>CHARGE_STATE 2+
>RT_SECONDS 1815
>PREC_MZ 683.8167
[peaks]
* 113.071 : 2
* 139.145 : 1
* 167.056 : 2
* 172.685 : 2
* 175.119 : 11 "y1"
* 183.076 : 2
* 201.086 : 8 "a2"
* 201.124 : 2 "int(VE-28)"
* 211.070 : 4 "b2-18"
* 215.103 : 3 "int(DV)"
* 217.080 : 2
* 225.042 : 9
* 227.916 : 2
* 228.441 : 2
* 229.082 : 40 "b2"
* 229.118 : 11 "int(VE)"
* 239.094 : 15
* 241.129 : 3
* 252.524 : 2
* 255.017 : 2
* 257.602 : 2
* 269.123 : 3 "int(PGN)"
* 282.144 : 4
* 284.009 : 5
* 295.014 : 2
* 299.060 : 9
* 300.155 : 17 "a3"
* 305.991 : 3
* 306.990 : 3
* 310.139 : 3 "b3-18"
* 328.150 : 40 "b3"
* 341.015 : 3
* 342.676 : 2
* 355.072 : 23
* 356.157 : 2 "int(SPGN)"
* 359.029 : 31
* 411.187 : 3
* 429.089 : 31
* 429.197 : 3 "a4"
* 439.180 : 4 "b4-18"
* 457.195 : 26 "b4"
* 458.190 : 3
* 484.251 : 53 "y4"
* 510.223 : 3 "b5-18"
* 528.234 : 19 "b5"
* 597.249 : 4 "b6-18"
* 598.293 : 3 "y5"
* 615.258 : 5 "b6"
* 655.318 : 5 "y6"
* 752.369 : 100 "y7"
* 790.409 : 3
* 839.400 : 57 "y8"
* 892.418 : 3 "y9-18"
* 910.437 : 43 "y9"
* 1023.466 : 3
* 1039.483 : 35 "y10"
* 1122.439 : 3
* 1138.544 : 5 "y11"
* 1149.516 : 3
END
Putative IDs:
* (+42.01)-ADVEASPGNPPDR (0.99)
PTMs: acetylation on the N-terminus | Share of listed intensity explained: 74% | Source protein: Transmembrane protein 51 (TMEM51, Q9NW97) | Measured neutral mass: 1365.619 Da | Stretches of unproven order: A1-D2, P10-D12

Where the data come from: Source organism: Homo sapiens. Enzyme used for proteolysis: trypsin. The experiment used HCD for fragmentation.